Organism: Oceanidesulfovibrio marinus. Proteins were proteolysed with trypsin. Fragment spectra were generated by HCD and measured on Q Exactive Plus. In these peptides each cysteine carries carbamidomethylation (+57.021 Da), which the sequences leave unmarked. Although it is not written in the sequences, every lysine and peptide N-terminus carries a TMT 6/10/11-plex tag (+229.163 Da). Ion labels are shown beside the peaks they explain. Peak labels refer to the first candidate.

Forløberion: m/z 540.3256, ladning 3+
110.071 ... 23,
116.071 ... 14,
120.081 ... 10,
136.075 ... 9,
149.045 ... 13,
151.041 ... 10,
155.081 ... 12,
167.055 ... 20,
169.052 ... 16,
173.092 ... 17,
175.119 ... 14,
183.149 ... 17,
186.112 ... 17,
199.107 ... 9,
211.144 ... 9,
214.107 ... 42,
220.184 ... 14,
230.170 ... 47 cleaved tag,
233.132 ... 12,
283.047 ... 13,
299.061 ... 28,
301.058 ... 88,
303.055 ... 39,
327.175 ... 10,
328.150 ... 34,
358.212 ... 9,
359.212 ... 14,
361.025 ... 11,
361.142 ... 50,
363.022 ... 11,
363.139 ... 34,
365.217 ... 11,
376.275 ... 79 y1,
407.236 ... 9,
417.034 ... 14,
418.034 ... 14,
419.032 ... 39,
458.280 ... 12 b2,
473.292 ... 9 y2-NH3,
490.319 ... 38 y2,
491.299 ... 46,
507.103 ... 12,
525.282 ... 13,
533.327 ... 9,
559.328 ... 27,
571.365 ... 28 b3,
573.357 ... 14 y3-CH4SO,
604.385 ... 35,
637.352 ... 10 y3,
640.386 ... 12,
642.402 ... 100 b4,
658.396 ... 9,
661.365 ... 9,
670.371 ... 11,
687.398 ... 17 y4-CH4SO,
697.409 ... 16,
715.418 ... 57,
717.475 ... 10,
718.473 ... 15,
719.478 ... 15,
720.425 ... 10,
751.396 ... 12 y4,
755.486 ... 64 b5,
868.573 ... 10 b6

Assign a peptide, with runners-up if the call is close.
DILALLNM[Oxidation]NK
ID confidence: confident

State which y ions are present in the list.
y1, y2, y3 and y4.